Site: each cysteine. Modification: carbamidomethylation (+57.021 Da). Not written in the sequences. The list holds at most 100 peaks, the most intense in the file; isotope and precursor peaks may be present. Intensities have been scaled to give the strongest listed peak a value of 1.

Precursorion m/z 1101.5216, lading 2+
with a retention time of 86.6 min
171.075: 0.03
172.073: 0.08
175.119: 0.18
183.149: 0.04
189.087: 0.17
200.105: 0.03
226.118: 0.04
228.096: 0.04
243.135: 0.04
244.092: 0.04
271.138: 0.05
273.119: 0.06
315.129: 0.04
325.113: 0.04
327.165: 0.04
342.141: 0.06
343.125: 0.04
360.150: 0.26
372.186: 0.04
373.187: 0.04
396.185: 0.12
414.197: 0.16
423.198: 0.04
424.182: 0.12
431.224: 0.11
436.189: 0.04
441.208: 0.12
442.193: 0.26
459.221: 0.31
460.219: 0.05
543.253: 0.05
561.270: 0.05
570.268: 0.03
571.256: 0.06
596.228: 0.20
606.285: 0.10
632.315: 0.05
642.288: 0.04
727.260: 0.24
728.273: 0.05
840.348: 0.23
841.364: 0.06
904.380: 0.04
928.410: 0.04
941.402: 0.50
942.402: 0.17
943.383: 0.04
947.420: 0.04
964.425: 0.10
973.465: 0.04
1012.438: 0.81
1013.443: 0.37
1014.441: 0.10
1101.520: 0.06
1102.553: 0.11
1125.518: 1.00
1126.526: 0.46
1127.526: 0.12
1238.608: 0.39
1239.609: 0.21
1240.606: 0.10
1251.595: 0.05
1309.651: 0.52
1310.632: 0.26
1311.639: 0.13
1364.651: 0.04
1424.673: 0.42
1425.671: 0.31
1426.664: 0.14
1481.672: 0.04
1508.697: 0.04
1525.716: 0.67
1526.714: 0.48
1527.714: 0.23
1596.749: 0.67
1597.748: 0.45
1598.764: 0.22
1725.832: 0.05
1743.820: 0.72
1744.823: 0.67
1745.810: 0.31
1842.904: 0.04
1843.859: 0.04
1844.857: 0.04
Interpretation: STGNVFATDAILATLMCCTR
Conf.: almost certain
Mass error: +0.3 ppm
Source protein: Eukaryotic translation initiation factor 3 subunit D (DPMN_041389, A0A9D4CZB3)
Protein positions: 246-265
Peak assignments: 175.119 -> y1 +R, 436.189 -> y3 +CT, 596.228 -> y4 +C, 727.260 -> y5 +M, 840.348 -> y6 +L, 941.402 -> y7 +T, 1012.438 -> y8 +A, 1125.518 -> y9 +L, 1238.608 -> y10 +I, 1309.651 -> y11 +A, 1424.673 -> y12 +D, 1525.716 -> y13 +T, 1596.749 -> y14 +A, 1743.820 -> y15 +F, 1842.904 -> y16 +V, 189.087 -> b2 +ST, 360.150 -> b4 +GN, 459.221 -> b5 +V, 606.285 -> b6 +F, 964.425 -> b10, 1508.697 -> y13-NH3, 1725.832 -> y15-H2O, 171.075 -> b2-H2O, 228.096 -> b3-H2O, 342.141 -> b4-H2O, 343.125 -> b4-NH3, 441.208 -> b5-H2O, 442.193 -> b5-NH3, 947.420 -> b10-NH3, 431.224 -> a5, 1101.520 -> parent++, 172.073 -> internal-GN, 271.138 -> internal-GNV, 273.119 -> internal-TGN, 372.186 -> internal-TGNV, 942.402 -> y7 13C, 1013.443 -> y8 13C, 1014.441 -> y8 13C2, 1126.526 -> y9 13C, 1127.526 -> y9 13C2, 1239.609 -> y10 13C, 1240.606 -> y10 13C2, 1425.671 -> y12 13C, 1426.664 -> y12 13C2, 1526.714 -> y13 13C, 1527.714 -> y13 13C2, 1597.748 -> y14 13C, 1598.764 -> y14 13C2, 1744.823 -> y15 13C

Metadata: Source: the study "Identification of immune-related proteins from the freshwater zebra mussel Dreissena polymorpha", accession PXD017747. Taxonomy: Dreissena polymorpha. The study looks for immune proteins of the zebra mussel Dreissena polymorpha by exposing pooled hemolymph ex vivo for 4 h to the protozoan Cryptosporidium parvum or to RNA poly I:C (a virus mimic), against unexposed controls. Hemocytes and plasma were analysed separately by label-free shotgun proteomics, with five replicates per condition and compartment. The proteins were cleaved with trypsin. Acquisition was done on Q Exactive HF.